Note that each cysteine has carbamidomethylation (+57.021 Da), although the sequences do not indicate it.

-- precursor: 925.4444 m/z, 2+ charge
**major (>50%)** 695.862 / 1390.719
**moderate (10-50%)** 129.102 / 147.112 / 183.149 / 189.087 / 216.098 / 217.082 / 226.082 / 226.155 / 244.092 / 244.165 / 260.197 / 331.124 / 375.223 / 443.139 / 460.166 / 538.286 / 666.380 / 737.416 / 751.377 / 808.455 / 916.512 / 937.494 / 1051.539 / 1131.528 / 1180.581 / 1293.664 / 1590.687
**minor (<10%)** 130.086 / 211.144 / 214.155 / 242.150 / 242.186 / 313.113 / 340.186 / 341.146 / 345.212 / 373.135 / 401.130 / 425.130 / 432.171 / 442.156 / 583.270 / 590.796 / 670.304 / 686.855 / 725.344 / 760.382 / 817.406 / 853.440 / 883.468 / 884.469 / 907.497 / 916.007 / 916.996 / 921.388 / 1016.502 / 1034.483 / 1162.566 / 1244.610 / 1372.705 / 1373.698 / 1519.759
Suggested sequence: SENEPIENEAAKYDLK
Confidence: 0.99
Alternative assignments: none found
PTMs: none | Calculated mass: 1848.8741 Da | Precursor error: +0.1 ppm | Intensity explained: 81% | Backbone bonds with an ion: 14 of 15 | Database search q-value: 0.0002 | Protein: Succinate--CoA ligase [GDP-forming] subunit beta, mitochondrial (SUCLG2, Q96I99) | Residues: 280-295 | Species: Homo sapiens | Observed mass: 1848.874 Da | Order not fixed by the main ion series: S1-E2
What each peak is:
* 147.112 = y1
* 260.197 = y2
* 375.223 = y3
* 538.286 = y4
* 666.380 = y5
* 737.416 = y6
* 808.455 = y7
* 937.494 = y8
* 1051.539 = y9
* 1180.581 = y10
* 590.796 = y10++
* 1293.664 = y11
* 1390.719 = y12
* 695.862 = y12++
* 1519.759 = y13
* 760.382 = y13++
* 817.406 = y14++
* 217.082 = b2
* 331.124 = b3
* 460.166 = b4
* 670.304 = b6
* 1590.687 = b14
* 129.102 = y1-H2O
* 130.086 = y1-NH3
* 242.186 = y2-H2O
* 1162.566 = y10-H2O
* 1372.705 = y12-H2O
* 1373.698 = y12-NH3
* 686.855 = y12-H2O++
* 751.377 = y13-H2O++
* 313.113 = b3-H2O
* 442.156 = b4-H2O
* 443.139 = b4-NH3
* 189.087 = a2
* 432.171 = a4
* 183.149 = int. PI-CO
* 211.144 = int. PI
* 216.098 = int. EN-CO
* 226.082 = int. EN-H2O
* 244.092 = int. EN
* 340.186 = int. EPI
* 341.146 = int. NEP
* 373.135 = int. ENE
* 583.270 = int. PIENE

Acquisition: Organism of origin: Homo sapiens. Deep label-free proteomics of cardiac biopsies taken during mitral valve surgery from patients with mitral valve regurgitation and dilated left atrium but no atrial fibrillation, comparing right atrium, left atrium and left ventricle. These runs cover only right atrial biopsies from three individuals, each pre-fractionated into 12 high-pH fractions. Conditions of this sample: material: right atrium biopsy; clinical group: mitral valve regurgitation; fraction: 11. Digestion of the proteins employed trypsin. The instrument was Q Exactive, and the fragmentation method was HCD.